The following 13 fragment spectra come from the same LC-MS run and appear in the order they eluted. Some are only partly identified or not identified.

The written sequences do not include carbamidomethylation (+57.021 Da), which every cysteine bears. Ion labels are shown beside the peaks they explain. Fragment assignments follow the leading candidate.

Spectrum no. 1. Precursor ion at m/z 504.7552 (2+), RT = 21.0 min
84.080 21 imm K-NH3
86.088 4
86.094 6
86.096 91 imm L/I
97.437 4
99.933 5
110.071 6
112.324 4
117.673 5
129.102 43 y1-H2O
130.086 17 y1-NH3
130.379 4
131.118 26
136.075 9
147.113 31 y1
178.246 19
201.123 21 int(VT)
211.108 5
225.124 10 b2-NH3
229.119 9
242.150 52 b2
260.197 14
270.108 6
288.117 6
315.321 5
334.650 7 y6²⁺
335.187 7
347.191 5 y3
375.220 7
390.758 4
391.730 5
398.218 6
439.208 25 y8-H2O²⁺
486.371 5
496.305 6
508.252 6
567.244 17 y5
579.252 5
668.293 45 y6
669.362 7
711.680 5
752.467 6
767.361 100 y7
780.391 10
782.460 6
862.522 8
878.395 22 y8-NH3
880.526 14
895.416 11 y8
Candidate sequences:
#1 IQVTGM(diox)AEK	90%
Precursor error: +0.1 ppm
Observed mass: 1007.496 Da

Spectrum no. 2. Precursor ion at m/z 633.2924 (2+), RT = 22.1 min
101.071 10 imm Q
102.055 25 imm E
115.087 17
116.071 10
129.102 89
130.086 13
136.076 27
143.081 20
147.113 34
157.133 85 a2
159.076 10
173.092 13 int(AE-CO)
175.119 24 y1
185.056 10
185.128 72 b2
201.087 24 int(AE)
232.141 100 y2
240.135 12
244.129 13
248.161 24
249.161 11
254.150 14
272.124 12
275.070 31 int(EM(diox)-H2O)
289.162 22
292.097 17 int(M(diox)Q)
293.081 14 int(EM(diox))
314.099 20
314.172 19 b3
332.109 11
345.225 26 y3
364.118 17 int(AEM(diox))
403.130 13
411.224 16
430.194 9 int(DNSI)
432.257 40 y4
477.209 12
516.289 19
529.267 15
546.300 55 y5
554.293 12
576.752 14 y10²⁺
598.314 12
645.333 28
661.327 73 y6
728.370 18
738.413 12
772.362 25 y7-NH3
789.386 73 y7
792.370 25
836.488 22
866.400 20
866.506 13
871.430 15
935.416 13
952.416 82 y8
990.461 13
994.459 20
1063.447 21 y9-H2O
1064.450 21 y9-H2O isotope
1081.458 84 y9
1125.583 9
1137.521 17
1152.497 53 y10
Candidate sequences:
#1 LAEM(diox)QDNSIGR	90%
Precursor error: -1.2 ppm
Observed mass: 1264.570 Da

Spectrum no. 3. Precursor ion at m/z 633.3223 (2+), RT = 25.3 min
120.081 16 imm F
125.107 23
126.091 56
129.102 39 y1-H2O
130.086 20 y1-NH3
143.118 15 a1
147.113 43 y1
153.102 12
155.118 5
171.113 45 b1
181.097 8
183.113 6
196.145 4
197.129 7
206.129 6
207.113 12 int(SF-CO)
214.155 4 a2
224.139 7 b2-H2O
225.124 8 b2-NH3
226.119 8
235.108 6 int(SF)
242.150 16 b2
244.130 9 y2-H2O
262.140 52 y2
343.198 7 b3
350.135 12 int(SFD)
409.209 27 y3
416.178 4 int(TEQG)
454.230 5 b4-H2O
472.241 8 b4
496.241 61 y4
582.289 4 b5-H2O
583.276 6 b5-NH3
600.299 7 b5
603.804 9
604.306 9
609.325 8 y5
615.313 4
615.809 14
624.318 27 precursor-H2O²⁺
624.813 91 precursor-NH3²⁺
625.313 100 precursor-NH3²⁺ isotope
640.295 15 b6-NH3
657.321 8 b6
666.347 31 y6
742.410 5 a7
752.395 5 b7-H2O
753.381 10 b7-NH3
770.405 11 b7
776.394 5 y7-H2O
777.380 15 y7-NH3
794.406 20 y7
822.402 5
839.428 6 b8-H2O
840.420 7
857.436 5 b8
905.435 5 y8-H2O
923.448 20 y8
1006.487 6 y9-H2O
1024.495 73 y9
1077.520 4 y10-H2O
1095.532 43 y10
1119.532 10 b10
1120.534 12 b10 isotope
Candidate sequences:
#1 (ac)-KATEQGISFDK	90%
Precursor error: +0.1 ppm
Observed mass: 1264.630 Da

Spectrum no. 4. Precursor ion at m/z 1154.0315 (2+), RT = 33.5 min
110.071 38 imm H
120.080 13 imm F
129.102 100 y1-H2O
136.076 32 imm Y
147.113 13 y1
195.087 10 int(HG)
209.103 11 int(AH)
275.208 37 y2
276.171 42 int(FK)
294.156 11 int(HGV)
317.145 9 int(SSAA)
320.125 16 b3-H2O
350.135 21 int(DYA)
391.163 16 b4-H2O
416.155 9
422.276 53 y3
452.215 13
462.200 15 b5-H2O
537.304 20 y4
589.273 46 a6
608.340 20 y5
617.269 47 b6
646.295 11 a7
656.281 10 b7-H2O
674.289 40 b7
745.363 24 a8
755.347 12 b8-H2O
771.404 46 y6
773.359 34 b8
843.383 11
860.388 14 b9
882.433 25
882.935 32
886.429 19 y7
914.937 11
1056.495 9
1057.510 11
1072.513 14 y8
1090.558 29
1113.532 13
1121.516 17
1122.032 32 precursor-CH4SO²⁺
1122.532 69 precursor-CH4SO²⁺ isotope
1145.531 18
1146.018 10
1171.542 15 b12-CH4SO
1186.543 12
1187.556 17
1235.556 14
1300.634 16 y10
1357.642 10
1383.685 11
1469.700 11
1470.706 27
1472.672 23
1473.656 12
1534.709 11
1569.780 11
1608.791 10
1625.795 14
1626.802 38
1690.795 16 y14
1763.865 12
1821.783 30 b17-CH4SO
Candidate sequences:
#1 YSSAAHGVSM(ox)LN(deam)WDYADFKK	60%
#2 YSSAAHGVSM(ox)LNWDYADFKK as its M+1 isotope	30%
Deamidation and a 13C precursor both add about 1 Da.
Observed mass: 2306.048 Da

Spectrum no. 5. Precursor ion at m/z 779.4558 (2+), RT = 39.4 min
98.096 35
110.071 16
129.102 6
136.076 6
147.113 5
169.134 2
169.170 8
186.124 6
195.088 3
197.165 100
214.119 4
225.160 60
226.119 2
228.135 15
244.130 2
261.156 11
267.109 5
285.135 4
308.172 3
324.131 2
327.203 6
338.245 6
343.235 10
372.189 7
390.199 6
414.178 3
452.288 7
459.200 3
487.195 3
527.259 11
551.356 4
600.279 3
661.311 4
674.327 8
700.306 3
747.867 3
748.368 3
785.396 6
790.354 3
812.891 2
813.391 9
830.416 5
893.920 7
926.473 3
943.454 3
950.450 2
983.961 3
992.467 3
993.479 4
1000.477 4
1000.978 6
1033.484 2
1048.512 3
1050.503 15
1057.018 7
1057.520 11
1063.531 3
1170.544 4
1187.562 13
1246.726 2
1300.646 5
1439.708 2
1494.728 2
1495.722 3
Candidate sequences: none found
Observed mass: 1556.897 Da

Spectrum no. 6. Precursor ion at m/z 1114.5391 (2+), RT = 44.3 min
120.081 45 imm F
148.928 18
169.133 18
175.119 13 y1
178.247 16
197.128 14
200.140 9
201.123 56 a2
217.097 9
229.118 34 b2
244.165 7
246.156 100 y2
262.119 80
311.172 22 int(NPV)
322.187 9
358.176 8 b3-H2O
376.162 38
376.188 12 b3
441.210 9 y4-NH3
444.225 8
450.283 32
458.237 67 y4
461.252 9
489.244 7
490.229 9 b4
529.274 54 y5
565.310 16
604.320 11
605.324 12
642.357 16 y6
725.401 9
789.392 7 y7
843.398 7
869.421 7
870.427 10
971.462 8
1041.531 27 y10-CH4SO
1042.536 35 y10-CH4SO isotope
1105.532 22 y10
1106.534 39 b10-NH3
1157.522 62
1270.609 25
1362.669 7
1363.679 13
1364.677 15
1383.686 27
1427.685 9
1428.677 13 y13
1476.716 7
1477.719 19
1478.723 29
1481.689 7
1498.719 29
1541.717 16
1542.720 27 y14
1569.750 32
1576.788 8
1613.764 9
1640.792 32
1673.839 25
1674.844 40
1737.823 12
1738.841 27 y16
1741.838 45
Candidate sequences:
#1 DIFNPVNH(ox)AVTSQM(ox)IAPDAR	70%
#2 another sequence or form	30%
Observed mass: 2227.064 Da

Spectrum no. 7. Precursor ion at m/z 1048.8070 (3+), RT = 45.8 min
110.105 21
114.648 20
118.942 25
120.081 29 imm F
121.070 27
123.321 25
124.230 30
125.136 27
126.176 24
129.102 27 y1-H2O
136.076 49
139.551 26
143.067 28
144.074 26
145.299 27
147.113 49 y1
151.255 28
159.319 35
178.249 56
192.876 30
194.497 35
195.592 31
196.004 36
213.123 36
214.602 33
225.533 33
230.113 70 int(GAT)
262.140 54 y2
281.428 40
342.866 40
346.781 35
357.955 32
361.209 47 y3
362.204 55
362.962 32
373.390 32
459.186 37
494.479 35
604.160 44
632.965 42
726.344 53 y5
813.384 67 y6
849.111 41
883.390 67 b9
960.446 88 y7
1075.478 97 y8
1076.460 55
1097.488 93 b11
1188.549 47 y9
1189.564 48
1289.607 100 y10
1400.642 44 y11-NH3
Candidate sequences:
#1 NSLSGHGTEVDTADNGATQTLDFSW(diox)FVDK	40%
#2 another sequence or form	60%
Observed mass: 3143.399 Da

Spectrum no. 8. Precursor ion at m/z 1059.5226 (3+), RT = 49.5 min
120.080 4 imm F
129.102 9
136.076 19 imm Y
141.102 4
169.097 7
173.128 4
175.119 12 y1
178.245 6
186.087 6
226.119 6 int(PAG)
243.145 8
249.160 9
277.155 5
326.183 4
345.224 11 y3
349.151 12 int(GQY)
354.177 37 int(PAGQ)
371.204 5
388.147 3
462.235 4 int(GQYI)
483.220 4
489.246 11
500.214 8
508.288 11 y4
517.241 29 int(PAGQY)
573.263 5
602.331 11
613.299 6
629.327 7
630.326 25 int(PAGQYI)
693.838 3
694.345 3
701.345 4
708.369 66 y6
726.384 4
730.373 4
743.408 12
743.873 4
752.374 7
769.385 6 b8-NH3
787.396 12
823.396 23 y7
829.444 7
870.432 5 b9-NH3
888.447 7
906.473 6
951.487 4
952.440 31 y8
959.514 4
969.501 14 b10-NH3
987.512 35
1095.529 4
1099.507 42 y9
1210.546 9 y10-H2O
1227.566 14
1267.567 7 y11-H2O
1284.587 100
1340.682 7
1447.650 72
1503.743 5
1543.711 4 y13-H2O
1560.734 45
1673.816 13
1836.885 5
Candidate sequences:
#1 GTKNGNTITVPAGQYILYGEFEDGE(me)YGIR	40%
#2 another sequence or form	60%
Observed mass: 3175.546 Da

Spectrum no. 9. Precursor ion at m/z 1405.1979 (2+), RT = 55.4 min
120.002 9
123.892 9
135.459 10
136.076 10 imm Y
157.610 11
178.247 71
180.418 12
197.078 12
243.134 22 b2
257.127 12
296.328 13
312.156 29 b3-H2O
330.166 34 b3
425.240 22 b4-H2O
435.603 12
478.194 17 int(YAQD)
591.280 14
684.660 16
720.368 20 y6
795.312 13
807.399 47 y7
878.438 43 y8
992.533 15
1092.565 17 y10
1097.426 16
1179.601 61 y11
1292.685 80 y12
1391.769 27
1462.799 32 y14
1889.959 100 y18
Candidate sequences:
#1 LESIYAQDPSNEAVLSTLASTYN(-nh3)ALR	35%
#2 another sequence or form	65%
Observed mass: 2808.381 Da

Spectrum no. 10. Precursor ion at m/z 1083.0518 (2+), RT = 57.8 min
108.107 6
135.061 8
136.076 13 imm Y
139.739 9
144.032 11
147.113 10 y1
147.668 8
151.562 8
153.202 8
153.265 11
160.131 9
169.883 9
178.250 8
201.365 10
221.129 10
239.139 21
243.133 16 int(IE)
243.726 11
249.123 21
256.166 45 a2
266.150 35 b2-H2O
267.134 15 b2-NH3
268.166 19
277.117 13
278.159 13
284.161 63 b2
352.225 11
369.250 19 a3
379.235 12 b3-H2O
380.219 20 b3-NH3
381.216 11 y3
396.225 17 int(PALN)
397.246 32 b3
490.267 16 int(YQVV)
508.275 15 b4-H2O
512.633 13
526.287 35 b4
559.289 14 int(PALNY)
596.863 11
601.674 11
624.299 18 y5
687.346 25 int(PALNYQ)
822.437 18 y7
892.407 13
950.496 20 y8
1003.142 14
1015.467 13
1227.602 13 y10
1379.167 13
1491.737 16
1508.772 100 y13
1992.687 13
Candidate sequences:
#1 (ac)-QLIEMPALNYQVVNEYAK	35%
#2 another sequence or form	65%
Observed mass: 2164.089 Da

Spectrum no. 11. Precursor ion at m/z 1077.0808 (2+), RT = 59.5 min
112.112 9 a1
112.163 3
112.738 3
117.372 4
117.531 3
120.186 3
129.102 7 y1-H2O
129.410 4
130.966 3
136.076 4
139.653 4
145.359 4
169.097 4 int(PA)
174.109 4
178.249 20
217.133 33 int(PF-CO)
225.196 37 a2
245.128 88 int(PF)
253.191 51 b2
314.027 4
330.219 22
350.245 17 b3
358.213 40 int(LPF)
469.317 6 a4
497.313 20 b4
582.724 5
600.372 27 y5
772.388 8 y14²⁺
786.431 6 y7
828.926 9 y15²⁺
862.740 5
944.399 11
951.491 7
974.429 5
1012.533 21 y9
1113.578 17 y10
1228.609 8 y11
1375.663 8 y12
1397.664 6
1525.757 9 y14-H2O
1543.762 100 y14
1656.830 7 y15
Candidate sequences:
#1 (+26)-LLPFIPAFDTPEGEPLKDK	85%
#2 another sequence or form	15%
Precursor error: +0.7 ppm
Observed mass: 2152.147 Da

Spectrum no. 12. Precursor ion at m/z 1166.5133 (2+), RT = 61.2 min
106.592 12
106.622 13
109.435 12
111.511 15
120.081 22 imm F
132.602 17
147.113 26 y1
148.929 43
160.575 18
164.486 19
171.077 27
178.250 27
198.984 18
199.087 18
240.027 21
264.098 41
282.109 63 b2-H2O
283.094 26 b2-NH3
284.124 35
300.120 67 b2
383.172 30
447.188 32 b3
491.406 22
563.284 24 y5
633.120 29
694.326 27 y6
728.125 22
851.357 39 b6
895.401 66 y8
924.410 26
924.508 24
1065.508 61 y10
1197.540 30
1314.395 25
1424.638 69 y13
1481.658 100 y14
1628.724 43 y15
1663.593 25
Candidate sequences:
#1 (ac)-EQFEQFGPMMGLSNMGDMIK	80%
#2 another sequence or form	20%
Observed mass: 2331.012 Da

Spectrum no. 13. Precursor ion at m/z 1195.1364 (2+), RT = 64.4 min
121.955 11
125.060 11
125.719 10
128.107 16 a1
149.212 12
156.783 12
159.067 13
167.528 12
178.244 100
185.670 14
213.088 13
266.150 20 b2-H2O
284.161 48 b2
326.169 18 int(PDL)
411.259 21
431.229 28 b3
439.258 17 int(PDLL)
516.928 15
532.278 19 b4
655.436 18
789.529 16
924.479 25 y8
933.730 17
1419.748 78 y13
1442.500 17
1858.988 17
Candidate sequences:
#1 (ac)-IQFTPDLLPADVIGTQIYSQK	40%
#2 another sequence or form	60%
Observed mass: 2388.258 Da

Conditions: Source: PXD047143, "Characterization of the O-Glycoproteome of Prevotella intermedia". The material is from Prevotella intermedia ATCC 25611 = DSM 20706. Recorded for this sample: strain: ATCC 25611. Cleavage enzyme: trypsin. Analysis was carried out on Orbitrap Fusion Lumos.